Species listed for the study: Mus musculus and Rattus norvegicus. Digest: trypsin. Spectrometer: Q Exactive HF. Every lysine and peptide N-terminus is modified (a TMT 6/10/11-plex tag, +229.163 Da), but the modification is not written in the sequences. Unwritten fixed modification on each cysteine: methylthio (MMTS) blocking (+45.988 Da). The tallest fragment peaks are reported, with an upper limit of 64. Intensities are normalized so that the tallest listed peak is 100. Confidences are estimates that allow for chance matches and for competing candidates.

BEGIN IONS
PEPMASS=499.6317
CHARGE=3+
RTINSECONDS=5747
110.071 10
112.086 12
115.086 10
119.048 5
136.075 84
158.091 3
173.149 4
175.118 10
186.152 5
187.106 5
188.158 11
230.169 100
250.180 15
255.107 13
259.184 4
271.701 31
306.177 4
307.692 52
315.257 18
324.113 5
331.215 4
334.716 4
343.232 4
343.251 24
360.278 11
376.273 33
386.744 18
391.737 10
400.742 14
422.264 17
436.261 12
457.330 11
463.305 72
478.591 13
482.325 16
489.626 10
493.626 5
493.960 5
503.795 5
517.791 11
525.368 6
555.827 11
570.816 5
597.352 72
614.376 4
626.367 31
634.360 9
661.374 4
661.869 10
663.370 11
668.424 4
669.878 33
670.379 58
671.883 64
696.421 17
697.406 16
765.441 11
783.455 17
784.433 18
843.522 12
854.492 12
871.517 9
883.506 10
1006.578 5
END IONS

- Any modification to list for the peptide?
  No, none.

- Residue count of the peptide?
  9 residues.

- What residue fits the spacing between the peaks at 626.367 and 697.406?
  Spacing 71.039 -> alanine (A), residue mass 71.037.

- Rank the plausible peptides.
  LRDVSAYSK
Reliability: confident

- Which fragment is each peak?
  y1 = 376.273 | y2 = 463.305 | y3 = 626.367 | y4 = 697.406 | y5 = 784.433 | y6 = 883.506 | b1 = 343.251 | b2^2 = 250.180 | b3 = 614.376 | b3^2 = 307.692 | b5^2 = 400.742 | b6 = 871.517 | b6^2 = 436.261 | b7^2 = 517.791 | b2-NH3 = 482.325 | b3-NH3 = 597.352 | b4-NH3 = 696.421 | b5-NH3 = 783.455 | b5-H2O^2 = 391.737 | b6-NH3 = 854.492 | a1 = 315.257 | a6 = 843.522 | prec-H2O^3 = 493.626 | internal VS = 187.106 | imm R-NH3 = 112.086 | imm Y = 136.075 | tag ion = 230.169 | prec-H2O^3 M+1 = 493.960

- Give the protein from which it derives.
  Plectin (Plec, Q9QXS1, Mus musculus), residues 4569 to 4577; the same sequence is also encoded elsewhere (other genes: 1).